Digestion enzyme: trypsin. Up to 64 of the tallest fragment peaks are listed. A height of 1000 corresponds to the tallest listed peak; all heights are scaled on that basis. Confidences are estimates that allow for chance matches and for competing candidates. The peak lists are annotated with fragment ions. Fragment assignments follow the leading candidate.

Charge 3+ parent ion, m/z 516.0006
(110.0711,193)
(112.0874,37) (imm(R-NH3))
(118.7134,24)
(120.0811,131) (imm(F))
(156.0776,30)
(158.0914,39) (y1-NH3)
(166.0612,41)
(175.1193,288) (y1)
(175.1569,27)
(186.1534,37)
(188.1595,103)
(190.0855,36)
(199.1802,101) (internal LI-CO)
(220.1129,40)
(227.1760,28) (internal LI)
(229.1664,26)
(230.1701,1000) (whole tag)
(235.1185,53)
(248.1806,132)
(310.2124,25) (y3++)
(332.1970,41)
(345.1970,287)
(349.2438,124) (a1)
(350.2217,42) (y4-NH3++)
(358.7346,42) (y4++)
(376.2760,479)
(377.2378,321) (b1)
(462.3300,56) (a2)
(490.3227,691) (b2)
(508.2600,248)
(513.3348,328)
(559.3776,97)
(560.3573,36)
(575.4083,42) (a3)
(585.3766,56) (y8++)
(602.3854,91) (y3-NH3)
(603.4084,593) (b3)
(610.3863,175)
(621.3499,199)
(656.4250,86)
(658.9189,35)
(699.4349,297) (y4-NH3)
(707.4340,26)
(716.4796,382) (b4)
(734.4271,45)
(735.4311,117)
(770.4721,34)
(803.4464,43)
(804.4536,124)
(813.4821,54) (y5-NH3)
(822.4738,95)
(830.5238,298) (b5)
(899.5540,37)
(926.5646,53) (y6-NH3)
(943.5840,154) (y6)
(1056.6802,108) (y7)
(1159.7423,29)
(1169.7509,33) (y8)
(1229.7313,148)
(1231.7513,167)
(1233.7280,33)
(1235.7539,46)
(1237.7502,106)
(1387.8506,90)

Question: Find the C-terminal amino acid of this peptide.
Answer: The residue is arginine (R).

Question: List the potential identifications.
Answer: [TMT6plex]-FLILNPSK[TMT6plex]R
Confidence in the match: 99%

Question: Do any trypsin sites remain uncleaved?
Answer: The count is 1, after K8.

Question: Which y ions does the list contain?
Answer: y1, y3, y4, y6, y7 and y8.

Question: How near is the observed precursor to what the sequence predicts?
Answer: The mass error is -0.6 ppm, as the calculated m/z is 516.0009.